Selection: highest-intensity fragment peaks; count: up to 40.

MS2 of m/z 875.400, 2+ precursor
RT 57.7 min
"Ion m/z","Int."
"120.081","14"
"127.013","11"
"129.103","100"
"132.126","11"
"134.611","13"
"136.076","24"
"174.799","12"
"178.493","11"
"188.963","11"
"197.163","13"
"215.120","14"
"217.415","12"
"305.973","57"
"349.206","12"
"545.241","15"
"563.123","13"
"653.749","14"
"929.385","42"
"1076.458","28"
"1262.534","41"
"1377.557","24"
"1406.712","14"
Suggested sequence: KIMDWFGYYGGPC[Carbamidomethyl]R
Probability correct: 90%
Alternatives: none
Monoisotopic mass: 1748.7803 Da; Bond coverage: 4 of 13; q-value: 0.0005; Protein: 4-hydroxy-2-oxoglutarate aldolase, mitochondrial (HOGA1, Q86XE5); Species: Homo sapiens; Measured neutral mass: 1748.785 Da; Stretches of unproven order: K1-M3, G7-R14
Marked peaks: imm F = 120.08; imm Y = 136.08; y8 = 929.39; y9 = 1076.46; y10 = 1262.53; y11 = 1377.56

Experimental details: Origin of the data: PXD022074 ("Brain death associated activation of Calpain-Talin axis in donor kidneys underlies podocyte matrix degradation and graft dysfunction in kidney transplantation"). Sample species: Homo sapiens. Experimental condition: run type: fraction series; material: kidney cortex biopsy, pooled; fraction: gel slice 17. Digestion enzyme: trypsin. Source instrument: Q Exactive HF.